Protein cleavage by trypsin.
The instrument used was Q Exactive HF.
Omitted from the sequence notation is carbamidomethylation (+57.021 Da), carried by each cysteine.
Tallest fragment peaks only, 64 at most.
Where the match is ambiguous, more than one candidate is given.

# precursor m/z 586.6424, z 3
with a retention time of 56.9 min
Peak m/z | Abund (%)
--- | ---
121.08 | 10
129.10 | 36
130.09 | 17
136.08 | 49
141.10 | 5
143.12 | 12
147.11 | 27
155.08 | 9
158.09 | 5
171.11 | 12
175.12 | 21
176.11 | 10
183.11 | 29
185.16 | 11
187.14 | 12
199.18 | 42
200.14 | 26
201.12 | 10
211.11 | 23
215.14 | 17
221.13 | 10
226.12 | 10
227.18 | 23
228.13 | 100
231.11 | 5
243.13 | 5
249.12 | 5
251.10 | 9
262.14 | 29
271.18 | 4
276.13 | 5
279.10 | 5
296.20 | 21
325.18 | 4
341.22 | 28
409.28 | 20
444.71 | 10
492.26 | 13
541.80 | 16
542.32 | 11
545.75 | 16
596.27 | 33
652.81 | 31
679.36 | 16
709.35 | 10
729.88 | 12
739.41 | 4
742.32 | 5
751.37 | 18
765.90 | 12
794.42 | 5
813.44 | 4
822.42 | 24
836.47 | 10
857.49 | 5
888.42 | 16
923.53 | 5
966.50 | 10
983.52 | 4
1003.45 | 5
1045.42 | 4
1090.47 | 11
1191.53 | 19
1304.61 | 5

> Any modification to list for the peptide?
Nope.

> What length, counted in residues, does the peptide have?
Number of residues: 16.

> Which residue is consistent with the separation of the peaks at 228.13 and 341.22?
Gap 113.09: leucine or isoleucine (L/I), residue mass 113.08.

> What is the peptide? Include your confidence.
- LNLIITSDHGMTTVDK - 99%

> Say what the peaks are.
y1-H2O 129.10 | y1-NH3 130.09 | y1 147.11 | TV-H2O internal 183.11 | IT-CO internal 187.14 | LI-CO internal 199.18 | a2 200.14 | TV internal 201.12 | b2-NH3 211.11 | IT internal 215.14 | LI internal 227.18 | b2 228.13 | y2 262.14 | b3 341.22 | y8^2 444.71 | y10^2 545.75 | y11^2 596.27 | y12^2 652.81 | y13^2 709.35 | y7 751.37 | y14^2 765.90 | y8 888.42 | y9 1003.45 | y10 1090.47 | y11 1191.53 | y12 1304.61

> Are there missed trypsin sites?
No, none.

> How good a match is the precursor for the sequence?
Calc. m/z 586.6416, error +1.4 ppm.

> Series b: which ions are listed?
b2 and b3.

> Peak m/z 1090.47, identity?
The signal at m/z 1090.47 corresponds to y10, namely the last 10 residues (SDHGMTTVDK), charge 1+.